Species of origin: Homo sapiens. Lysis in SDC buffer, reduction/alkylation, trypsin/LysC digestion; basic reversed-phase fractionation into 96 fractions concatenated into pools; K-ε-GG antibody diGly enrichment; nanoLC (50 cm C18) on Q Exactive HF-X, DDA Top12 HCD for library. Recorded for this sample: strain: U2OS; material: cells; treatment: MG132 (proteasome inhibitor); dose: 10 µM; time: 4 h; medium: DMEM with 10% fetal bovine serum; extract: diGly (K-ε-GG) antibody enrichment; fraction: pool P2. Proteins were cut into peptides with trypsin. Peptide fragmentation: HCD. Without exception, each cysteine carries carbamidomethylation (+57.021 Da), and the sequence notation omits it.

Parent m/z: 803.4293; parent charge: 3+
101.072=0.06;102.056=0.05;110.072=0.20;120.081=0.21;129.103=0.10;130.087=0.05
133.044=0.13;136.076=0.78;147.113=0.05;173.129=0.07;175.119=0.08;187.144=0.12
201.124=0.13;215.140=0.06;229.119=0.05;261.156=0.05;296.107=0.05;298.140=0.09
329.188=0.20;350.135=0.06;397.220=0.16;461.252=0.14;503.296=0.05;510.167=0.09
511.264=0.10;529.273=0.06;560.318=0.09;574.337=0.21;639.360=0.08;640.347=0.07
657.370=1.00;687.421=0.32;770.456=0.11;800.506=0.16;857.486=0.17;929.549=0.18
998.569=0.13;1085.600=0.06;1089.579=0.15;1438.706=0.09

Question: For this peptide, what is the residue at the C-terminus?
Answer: Lysine, i.e. K.

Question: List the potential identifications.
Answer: [Gln->pyro-Glu]-QVIHLILECYADLSLPGK[GG]NK (confident)

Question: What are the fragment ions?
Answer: 147.113 [y1], 261.156 [y2], 503.296 [y3], 560.318 [y4], 657.370 [y5], 329.188 [y5++], 770.456 [y6], 857.486 [y7], 1085.600 [y9], 461.252 [b4], 574.337 [b5], 687.421 [b6], 800.506 [b7], 929.549 [b8], 1089.579 [b9], 1438.706 [b12], 129.103 [y1-H2O], 130.087 [y1-NH3], 640.347 [y5-NH3], 173.129 [LS-CO internal], 201.124 [LS internal], 229.119 [DL internal], 350.135 [YAD internal], 397.220 [PGK[GG] internal], 510.167 [CYAD internal], 511.264 [PGK[GG]N internal], 101.072 [imm Q], 102.056 [imm E], 110.072 [imm H], 133.044 [imm C(cam)], 136.076 [imm Y]

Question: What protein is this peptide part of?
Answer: Gem-associated protein 4 (GEMIN4, P57678), residues 478 to 497.

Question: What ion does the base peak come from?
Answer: m/z 657.370 = y5; the last 5 residues (PGKNK), charge 1+.

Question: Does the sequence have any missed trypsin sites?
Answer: Missed cleavages: none.

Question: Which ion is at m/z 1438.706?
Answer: That peak, m/z 1438.706, is b12: the first 12 residues (QVIHLILECYAD), charge 1+.